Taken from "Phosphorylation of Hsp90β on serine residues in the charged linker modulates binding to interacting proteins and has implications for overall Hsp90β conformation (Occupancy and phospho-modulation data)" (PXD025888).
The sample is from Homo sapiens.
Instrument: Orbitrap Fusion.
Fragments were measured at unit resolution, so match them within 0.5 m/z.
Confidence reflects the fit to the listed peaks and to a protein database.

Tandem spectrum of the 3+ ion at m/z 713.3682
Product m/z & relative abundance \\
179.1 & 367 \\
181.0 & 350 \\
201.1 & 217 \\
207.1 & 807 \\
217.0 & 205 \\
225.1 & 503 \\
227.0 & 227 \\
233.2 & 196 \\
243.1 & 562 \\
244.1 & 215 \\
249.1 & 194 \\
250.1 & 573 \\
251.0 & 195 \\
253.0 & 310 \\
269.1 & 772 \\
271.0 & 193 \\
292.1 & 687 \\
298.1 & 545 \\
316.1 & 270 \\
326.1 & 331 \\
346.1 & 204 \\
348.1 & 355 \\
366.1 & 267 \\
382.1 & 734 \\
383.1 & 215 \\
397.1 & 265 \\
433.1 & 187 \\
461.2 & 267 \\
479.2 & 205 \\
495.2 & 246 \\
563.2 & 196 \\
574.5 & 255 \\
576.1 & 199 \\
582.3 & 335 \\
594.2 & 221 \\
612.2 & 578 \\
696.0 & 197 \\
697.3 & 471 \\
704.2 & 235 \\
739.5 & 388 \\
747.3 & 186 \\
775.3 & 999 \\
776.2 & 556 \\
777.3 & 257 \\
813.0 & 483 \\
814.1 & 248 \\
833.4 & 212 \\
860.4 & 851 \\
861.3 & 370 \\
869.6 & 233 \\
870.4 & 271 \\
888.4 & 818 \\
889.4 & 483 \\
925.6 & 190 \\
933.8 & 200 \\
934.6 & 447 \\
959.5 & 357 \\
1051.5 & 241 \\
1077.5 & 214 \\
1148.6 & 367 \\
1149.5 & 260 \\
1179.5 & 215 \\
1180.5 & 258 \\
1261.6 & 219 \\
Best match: APEVSQYIYQVYDSILK[+8.0142]N
How sure: near certain, 99%
Intensity explained: 43% | Source protein: AP-2 complex subunit beta (AP2B1, P63010) | Protein's organism: Homo sapiens | Residues whose order the peaks leave open: A1-E3, S5-Q6, K17-N18
Marked peaks:
269.1 → y2
298.1 → b3
382.1 → y3
383.1 → y3 iso1
397.1 → b4
495.2 → y4
582.3 → y5
594.2 → b6-18
612.2 → b6
697.3 → y6
747.3 → a7
775.3 → b7
776.2 → b7 iso1
860.4 → y7
861.3 → y7 iso1
888.4 → b8
889.4 → b8 iso1
959.5 → y8
1051.5 → b9
1179.5 → b10
1261.6 → b11-17